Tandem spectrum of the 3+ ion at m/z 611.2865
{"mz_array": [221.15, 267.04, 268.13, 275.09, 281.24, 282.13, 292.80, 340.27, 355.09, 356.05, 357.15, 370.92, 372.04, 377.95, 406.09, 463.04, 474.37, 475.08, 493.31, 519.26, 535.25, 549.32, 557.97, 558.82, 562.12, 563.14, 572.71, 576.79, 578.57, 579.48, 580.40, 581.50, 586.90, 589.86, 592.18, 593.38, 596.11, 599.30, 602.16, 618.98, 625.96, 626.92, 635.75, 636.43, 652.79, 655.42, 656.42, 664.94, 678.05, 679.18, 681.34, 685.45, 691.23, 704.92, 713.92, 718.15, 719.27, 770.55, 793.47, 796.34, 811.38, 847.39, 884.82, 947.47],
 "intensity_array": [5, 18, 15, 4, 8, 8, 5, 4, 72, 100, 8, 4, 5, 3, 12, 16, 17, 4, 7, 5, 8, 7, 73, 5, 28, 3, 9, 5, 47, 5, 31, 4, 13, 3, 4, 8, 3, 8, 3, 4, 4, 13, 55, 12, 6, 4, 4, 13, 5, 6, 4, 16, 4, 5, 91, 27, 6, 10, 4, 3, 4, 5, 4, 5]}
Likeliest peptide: [Acetyl]-SYLGVGVS[Phospho]PGNVSGSTTK
Posterior probability: 99%
Runners-up: none close
Formula: C75H123N20O31P
Intensity explained: 52%
Bonds covered: 7 of 17
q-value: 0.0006
Neutral mass: 1830.838 Da
Peak assignments: y7 at 679.18, y10 +PGN at 947.47, y10++ at 474.37, y11++ +S[Phospho] at 557.97, y13++ +GV at 635.75, y14++ +V at 685.45, y15++ +G at 713.92, y16++ +L at 770.55, b3 +[Acetyl]-SYL at 406.09, b4 +G at 463.04, b5 +V at 562.12, b7 +GV at 718.15, y5-H2O at 475.08, y13-H3PO4++ at 586.90, y14-H3PO4++ at 636.43, y15-H3PO4++ at 664.94, b12++ or y13-H2O++ at 626.92, p-H3PO4+++ at 578.57, b7 isotope at 719.27

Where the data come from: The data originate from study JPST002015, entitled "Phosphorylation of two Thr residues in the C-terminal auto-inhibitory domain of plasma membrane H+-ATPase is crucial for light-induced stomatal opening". This sample is of Arabidopsis thaliana origin. Experimental condition: material: guard cell protoplasts; extract: phosphopeptides (HAMMOC enrichment). Proteins were subjected to digestion with trypsin. Note that the instrument was LTQ Orbitrap. Expect fragment mass errors of up to 0.5 m/z.